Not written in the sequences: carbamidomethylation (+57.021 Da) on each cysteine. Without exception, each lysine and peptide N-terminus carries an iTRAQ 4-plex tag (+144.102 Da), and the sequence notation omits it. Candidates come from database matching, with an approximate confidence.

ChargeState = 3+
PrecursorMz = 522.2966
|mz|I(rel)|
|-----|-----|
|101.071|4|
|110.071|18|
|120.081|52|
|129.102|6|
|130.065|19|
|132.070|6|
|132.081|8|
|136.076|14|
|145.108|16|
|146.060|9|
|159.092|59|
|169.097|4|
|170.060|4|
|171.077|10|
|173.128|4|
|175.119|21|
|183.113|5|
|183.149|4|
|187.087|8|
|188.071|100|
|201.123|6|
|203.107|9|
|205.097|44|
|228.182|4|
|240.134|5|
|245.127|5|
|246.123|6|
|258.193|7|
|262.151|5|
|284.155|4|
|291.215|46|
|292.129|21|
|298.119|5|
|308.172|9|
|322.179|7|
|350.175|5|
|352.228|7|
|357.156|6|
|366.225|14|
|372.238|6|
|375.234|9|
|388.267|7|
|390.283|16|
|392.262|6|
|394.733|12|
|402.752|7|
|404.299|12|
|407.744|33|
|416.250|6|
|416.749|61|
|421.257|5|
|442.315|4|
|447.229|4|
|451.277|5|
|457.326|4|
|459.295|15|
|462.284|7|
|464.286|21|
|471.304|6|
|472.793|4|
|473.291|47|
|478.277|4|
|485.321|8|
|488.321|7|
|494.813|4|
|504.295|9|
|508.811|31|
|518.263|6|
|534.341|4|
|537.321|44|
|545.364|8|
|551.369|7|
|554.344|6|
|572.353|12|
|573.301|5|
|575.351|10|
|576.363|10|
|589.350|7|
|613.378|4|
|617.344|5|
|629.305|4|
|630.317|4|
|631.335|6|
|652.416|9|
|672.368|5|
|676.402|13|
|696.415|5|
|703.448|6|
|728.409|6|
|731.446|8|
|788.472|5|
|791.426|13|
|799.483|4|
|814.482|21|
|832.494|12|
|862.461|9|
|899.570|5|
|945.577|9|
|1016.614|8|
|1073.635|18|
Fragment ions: 205.097 -> y1+ | 292.129 -> y2+ | 545.364 -> b3+ | 731.446 -> b4+ | 366.225 -> b4++ | 832.494 -> b5+ | 416.749 -> b5++ | 945.577 -> b6+ | 473.291 -> b6++ | 1016.614 -> b7+ | 508.811 -> b7++ | 1073.635 -> b8+ | 537.321 -> b8++ | 187.087 -> y1-H2O+ | 814.482 -> b5-H2O+ | 407.744 -> b5-H2O++ | 464.286 -> b6-H2O++ | 703.448 -> a4+ | 159.092 -> imm W | 145.108 -> whole tag
Sequences that fit:
1. KGAWTLAGVTSW	high
Elemental formula: C68[13C]6H113N17[15N]2O18
Calculated mass: 1563.8653 Da
Intensity explained: 39%
Bonds covered: 8 of 11
Precursor neutral mass: 1563.868 Da
Cleavage: one end was not made by the enzyme
Order not shown by the fragments: K1-A3, V9-T10

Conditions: The material is from Mus musculus. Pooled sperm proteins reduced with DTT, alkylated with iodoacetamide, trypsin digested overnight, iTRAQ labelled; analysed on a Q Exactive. Conditions of this sample: material: sperm; itraq mix: Cmtm4 knockout and wild type. Proteolytic enzyme: trypsin. The measurements were made on Q Exactive.